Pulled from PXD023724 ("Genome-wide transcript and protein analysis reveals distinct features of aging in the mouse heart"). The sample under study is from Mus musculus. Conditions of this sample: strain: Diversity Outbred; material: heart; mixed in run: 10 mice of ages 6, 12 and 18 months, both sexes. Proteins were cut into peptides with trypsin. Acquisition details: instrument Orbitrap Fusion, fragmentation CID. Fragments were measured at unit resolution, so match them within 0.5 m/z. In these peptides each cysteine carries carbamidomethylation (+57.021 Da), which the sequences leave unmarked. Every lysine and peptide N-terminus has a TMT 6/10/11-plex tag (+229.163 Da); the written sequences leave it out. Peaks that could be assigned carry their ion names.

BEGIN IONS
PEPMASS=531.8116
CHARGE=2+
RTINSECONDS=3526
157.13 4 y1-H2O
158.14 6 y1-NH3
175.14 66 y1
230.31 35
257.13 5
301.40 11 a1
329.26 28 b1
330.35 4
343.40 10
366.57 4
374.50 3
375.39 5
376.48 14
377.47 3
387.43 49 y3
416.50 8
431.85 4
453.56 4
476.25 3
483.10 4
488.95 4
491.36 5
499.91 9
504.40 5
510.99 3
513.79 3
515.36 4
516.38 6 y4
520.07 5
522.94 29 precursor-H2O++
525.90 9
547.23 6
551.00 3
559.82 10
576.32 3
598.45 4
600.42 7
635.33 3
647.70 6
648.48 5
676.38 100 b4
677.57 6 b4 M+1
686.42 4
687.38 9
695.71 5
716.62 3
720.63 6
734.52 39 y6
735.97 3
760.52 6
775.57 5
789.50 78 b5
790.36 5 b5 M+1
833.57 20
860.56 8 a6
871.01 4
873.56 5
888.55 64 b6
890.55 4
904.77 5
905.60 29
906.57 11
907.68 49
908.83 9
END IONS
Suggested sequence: VSMELVR - very strong
Elemental formula: C43[13C]4H84N11[15N]O13S
Theoretical neutral mass: 1061.6106 Da
Precursor error: -1.8 ppm
Bond coverage: 5 of 6
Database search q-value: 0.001
Protein match: Alpha-1B-glycoprotein (A1bg, Q19LI2)
Position in protein: 448-454
Measured neutral mass: 1061.609 Da